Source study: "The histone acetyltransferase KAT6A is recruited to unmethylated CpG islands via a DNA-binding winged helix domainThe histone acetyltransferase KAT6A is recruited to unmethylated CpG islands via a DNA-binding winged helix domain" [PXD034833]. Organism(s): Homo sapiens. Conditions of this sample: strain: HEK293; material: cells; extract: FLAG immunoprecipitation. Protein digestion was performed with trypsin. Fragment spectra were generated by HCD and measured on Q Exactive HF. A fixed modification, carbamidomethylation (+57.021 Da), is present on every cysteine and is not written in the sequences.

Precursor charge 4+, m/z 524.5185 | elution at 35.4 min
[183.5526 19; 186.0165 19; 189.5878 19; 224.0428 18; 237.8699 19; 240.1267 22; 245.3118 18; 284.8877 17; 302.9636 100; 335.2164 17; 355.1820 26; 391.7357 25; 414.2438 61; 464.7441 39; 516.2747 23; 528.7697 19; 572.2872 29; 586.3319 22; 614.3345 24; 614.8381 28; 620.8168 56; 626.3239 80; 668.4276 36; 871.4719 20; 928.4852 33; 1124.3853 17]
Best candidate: RGSLPDTQPSQGPSTPKGER (prob. 0.90)
PTMs: none
Molecular formula: C86H143N29O32
Calculated mass: 2094.0454 Da
Explained intensity: 48%
Organism: Homo sapiens
Measured neutral mass: 2094.045 Da
Matched peaks:
355.1820  b7-H2O++
414.2438  b4
464.7441  y9++
528.7697  y10++
572.2872  y11++
586.3319  y5
620.8168  y12++
626.3239  b6
871.4719  y8
928.4852  y9